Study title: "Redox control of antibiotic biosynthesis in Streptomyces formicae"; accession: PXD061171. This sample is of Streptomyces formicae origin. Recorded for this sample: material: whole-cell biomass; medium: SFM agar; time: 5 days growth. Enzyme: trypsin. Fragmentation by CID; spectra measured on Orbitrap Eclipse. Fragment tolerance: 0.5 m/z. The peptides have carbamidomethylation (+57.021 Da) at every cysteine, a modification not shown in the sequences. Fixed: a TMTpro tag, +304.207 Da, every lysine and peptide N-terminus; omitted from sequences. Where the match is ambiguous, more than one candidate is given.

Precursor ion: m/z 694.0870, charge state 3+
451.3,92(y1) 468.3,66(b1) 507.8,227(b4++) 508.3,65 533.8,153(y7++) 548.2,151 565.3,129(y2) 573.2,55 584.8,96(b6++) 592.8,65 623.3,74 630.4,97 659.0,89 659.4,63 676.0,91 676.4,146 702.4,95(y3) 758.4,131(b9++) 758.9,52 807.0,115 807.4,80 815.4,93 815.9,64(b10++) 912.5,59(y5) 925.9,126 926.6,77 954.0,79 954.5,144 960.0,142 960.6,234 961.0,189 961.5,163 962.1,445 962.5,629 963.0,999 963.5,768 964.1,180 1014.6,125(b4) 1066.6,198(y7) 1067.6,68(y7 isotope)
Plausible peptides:
#1 YGGKPGPLHNK (confident)
Modified residues: only the fixed ones
Elemental formula: C77[13C]21H157N19[15N]6O23
Monoisotopic mass: 2079.2411 Da
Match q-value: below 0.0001
From protein: Putative secreted protease (KY5_3060c, A0A291Q939)
Species: Streptomyces formicae
Residues whose order the peaks leave open: G2-K4, P5-G6, P7-L8